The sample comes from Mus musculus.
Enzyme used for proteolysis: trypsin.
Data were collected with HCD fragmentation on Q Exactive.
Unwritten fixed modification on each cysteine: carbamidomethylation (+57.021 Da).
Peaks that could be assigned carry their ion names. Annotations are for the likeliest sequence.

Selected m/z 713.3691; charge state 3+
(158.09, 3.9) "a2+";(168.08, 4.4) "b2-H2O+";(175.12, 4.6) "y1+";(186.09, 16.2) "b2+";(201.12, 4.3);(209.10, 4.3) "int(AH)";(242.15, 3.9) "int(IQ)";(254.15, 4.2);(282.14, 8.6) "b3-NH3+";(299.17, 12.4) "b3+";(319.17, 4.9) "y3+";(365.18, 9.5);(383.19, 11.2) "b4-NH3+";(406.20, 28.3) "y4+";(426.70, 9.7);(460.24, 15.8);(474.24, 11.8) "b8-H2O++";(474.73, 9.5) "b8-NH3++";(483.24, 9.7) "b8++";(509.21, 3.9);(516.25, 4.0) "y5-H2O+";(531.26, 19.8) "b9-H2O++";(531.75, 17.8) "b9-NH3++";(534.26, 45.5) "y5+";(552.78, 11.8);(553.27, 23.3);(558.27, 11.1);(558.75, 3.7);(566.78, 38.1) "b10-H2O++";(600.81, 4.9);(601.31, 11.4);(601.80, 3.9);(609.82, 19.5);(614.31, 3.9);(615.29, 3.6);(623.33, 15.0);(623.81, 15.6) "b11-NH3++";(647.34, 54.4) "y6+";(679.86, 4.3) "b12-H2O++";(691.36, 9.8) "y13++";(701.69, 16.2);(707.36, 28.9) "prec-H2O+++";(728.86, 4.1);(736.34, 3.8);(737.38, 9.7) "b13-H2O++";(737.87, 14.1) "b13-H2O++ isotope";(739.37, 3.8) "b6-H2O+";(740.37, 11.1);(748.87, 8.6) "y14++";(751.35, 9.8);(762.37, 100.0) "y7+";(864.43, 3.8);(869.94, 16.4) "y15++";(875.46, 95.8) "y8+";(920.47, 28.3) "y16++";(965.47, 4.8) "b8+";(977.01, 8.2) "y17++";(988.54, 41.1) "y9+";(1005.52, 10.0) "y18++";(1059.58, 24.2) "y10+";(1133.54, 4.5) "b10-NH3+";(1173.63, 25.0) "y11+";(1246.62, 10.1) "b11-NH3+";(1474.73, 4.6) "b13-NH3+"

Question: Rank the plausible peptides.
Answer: QGLTK(+114.04)DAHNALLDIQSSGR, 99%

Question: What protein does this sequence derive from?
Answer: Eukaryotic translation initiation factor 3 subunit C (Eif3c, Q8R1B4), residues 621 to 639.